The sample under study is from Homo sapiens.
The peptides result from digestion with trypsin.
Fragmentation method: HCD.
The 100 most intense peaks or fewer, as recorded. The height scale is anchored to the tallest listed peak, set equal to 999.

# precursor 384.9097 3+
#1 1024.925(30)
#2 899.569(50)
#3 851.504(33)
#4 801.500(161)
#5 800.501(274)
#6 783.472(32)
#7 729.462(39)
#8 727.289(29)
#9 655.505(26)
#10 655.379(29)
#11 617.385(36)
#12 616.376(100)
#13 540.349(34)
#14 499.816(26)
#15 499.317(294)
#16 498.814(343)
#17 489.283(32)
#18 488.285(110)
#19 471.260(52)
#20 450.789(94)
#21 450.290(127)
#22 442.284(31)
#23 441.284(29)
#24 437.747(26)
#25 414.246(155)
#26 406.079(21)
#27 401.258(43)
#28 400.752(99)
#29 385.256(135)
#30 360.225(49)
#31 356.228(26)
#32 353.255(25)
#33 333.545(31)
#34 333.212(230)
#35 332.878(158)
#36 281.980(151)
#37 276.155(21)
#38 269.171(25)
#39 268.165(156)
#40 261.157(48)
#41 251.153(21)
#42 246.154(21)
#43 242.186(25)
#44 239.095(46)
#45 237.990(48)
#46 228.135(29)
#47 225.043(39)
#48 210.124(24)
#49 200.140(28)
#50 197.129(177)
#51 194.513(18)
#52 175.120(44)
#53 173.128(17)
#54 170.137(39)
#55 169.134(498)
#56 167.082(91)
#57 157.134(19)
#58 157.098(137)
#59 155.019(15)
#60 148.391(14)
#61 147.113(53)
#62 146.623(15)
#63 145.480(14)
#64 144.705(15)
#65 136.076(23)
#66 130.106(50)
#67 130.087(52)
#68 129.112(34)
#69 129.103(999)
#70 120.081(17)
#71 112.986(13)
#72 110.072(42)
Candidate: GVPVAIKQVNK
Estimated probability: 99%
Alternatives: n/a
Modifications: none | Calculated mass: 1151.7026 Da | Source protein: Proto-oncogene serine/threonine-protein kinase mos (MOS, P00540) | Location: 81-91 | Species: Homo sapiens | Observed mass: 1151.707 Da
Fragment matches: 129.10 a2+, 130.09 y1-NH3+, 130.11 a2+ iso1, 147.11 y1+, 157.10 b2+, 169.13 internal VP-CO, 170.14 internal VP-CO iso1, 197.13 internal VP, 200.14 internal QV-CO, 228.14 internal QV, 242.19 internal IK, 261.16 y2+, 268.17 internal PVA, 269.17 internal PVA iso1, 332.88 y9+++, 356.23 internal KQV, 360.23 y3+, 400.75 y7++, 401.26 y7++ iso1, 441.28 internal AIKQ, 450.29 y8++, 450.79 y8++ iso1, 471.26 y4-NH3+, 488.29 y4+, 498.81 y9++, 499.32 y9++ iso1, 499.82 y9++ iso2, 616.38 y5+, 617.39 y5+ iso1, 729.46 y6+, 783.47 y7-NH3+, 800.50 y7+, 801.50 y7+ iso1, 899.57 y8+